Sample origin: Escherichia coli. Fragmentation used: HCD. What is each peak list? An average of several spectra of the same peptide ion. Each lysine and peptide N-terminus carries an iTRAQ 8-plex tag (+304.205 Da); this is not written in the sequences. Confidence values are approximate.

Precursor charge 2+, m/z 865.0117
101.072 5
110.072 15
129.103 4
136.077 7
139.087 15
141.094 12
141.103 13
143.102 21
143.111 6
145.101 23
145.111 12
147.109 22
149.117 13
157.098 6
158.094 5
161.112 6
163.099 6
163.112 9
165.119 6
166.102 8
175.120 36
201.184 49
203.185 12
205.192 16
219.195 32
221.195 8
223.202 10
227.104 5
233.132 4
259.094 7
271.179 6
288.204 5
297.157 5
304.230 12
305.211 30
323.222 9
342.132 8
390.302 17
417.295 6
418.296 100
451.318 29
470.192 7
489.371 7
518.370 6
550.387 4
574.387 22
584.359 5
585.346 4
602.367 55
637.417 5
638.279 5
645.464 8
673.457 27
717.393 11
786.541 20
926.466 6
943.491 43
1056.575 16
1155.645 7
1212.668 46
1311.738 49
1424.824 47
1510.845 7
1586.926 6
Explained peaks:
175.120: y1 +R
288.204: y2 +L
602.367: y5 +QSV
717.393: y6 +D
943.491: y8 +PE
1056.575: y9 +I
1155.645: y10 +V
1212.668: y11 +G
1311.738: y12 +V
418.296: b1 +L
574.387: b3 +VG
673.457: b4 +V
786.541: b5 +I
158.094: y1-NH3
271.179: y2-NH3
584.359: y5-H2O
926.466: y8-NH3
390.302: a1
489.371: a2
645.464: a4
129.103: VG-CO internal
157.098: VG internal
227.104: PE internal
342.132: PED internal
470.192: PEDQ internal
101.072: imm. Q
305.211: whole tag
Proposed peptide: LVGVIPEDQSVLR (0.99)
Modifications: only the fixed ones | Calculated mass: 1728.0088 Da | Cleavages seen: 9 of 12 | From protein: Septum site-determining protein MinD (minD, P0AEZ3) | Position in protein: 207-219 | Species: Escherichia coli | Stretches of unproven order: P6-E7, Q9-V11